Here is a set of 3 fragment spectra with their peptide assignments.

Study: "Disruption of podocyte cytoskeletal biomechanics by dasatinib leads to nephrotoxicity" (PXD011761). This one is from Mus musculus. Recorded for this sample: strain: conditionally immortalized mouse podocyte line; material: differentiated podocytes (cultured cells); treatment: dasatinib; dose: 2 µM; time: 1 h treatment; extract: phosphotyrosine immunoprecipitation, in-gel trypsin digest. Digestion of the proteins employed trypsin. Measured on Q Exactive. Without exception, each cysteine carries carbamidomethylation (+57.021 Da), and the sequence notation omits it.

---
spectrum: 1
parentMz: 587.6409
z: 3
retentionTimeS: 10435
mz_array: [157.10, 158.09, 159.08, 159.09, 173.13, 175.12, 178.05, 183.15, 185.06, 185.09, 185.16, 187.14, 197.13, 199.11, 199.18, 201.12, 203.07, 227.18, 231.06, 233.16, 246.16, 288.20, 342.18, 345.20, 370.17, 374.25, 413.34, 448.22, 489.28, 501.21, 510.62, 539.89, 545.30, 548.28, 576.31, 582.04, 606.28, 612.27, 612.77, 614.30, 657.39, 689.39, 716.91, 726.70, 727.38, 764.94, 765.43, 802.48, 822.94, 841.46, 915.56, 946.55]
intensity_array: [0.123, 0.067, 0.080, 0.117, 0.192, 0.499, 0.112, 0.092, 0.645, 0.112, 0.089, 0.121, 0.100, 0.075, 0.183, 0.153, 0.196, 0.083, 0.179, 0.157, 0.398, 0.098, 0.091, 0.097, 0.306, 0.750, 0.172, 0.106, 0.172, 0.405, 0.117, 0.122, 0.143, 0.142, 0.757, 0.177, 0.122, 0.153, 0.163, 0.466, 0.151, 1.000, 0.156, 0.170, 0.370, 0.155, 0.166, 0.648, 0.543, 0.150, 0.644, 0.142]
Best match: DDPSGQMLLLLSDARK selected as M+2
Estimated confidence: high, 85%
Other possibilities: DDPSGQ(+0.98)MLLLLSDARK selected as M+1 (very low, 5%)
Molecular formula: C74H127N21O26S
Labelled peaks for the leading candidate: {"689.39": "y6", "576.31": "y5", "374.25": "y3", "802.48": "y7", "915.56": "y8", "614.30": "int PSGQML", "501.21": "int PSGQM", "370.17": "int PSGQ", "203.07": "a2", "231.06": "b2", "489.28": "y4", "764.94": "y14^2", "345.20": "y6^2"}

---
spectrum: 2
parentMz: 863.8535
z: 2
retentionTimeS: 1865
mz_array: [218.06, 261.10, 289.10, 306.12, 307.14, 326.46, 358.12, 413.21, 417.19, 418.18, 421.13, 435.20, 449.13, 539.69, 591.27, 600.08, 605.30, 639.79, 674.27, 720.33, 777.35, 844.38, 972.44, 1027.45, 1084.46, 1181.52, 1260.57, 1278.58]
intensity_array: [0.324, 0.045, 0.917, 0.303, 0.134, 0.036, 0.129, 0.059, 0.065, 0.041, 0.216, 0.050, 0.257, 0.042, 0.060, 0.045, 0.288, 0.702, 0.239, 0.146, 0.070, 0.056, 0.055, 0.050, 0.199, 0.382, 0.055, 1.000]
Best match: CGACPPGYSGN(+0.98)GIQCK
Estimated confidence: very high, 98%
Other possibilities: nothing close
Molecular formula: C69H107N21O25S3
Labelled peaks: {"1278.58": "y12", "289.10": "b3", "639.79": "y12^2", "1181.52": "y11", "218.06": "b2", "605.30": "y5", "449.13": "b4", "421.13": "a4", "1084.46": "y10", "720.33": "y6", "307.14": "y2", "777.35": "y7", "417.19": "y3-18", "591.27": "y11^2", "1260.57": "y12-18", "1027.45": "y9", "435.20": "y3", "261.10": "a3", "418.18": "y3-17"}

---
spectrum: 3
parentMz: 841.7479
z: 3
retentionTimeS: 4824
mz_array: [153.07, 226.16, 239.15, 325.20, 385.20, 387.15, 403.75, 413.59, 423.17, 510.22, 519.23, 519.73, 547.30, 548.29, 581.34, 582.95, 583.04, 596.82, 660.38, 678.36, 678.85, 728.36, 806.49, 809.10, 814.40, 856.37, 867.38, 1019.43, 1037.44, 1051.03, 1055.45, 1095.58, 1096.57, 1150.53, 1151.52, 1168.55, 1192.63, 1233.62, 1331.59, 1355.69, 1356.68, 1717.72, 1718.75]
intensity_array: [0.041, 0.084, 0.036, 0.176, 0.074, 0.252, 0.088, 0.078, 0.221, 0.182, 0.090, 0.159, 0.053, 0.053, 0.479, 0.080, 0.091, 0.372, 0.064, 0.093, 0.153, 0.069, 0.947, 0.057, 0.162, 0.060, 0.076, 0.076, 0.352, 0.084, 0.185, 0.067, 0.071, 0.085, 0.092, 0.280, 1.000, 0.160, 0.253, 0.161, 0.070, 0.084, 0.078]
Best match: VRS(+79.97)PPSYSTLYPSSDPKPSHLK
Estimated confidence: high, 85%
Other possibilities: nothing close
Molecular formula: C110H172N29O37P
Labelled peaks: {"1192.63": "y11", "806.49": "y7", "581.34": "y5", "596.82": "y11^2", "1037.44": "b9-18", "1168.55": "b10", "1331.59": "b11", "387.15": "int PSSD", "423.17": "b3", "1055.45": "b9", "325.20": "b3-98", "1355.69": "y12", "1233.62": "b11-98", "678.36": "y12^2", "1151.52": "b10-17", "519.23": "b9-18^2", "403.75": "y7^2", "1150.53": "b10-18", "226.16": "int PK", "1717.72": "b15", "1051.03": "y19^2", "867.38": "b7", "385.20": "b7-98^2", "1095.58": "y10", "660.38": "int PKPSHL", "809.10": "precursor-98^3", "547.30": "int PKPSH", "548.29": "y10^2", "239.15": "b2-17"}